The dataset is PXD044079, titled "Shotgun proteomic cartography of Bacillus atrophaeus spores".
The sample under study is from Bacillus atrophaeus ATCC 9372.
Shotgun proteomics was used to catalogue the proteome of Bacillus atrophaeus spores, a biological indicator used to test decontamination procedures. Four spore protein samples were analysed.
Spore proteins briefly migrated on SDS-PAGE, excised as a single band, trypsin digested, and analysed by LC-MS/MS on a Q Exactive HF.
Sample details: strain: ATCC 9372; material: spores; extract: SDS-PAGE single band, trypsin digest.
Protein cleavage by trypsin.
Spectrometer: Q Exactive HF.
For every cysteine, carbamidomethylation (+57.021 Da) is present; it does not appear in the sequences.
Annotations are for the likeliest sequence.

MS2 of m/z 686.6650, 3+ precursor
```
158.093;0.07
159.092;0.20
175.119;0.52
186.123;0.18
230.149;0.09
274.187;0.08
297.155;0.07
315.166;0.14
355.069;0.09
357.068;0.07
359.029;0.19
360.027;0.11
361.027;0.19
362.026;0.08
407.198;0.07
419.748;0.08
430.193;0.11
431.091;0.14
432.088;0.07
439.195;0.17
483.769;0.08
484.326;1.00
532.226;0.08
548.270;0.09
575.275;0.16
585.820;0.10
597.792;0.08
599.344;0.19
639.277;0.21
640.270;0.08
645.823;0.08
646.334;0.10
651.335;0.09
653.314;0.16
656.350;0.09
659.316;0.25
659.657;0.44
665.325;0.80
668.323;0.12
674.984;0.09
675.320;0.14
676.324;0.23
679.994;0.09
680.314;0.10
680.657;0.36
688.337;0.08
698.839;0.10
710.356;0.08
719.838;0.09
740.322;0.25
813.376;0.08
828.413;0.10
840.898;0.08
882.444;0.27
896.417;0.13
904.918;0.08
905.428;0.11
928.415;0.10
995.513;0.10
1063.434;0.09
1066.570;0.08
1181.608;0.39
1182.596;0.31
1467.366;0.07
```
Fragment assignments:
158.09: y1-17
159.09: Imm-W
175.12: y1
407.20: y7-64^2
430.19: y7-18^2
439.20: y7^2
532.23: y9^2
575.28: y5-64
639.28: y5
656.35: b5
665.33: precursor-64^3
676.32: y6-64
680.66: precursor-18^3
710.36: b12^2
740.32: y6
882.44: b7
928.42: y8-64
1063.43: y9
1066.57: b9
Interpretation: WAERLPEIADHTSTM[Oxidation]ER [99%]
Formula: C87H136N26O30S; Calculated mass: 2056.9636 Da; Precursor mass error: +4.6 ppm; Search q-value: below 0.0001; Protein match: Ribonuclease R (rnr, A0ABM5M0Y5); Order taken from the database: W1-L5, P6-E7, S13-E16